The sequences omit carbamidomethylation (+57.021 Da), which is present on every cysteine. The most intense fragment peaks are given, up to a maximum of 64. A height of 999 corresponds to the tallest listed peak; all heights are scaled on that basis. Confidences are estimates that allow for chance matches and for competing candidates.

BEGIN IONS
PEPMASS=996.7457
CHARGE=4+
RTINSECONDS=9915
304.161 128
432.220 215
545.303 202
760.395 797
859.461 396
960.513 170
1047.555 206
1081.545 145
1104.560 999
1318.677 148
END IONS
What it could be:
1. YVSQFESSSLGQQLNLNLLENWDTLGSTVSQLQER	90%
PTMs: none | Mass error: -0.3 ppm | Bonds covered: 8 of 34 | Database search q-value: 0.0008 | Observed mass: 3982.954 Da | Peptide ends: one end was not made by the enzyme | Residues the ladder does not order: Y1-L25, S30-Q31, E34-R35
Ion assignments:
y2	304.161
y3	432.220
y4	545.303
y6	760.395
y7	859.461
y8	960.513
y9	1047.555
y10	1104.560

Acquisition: Protease used: trypsin. MS/MS acquired on Q Exactive Plus.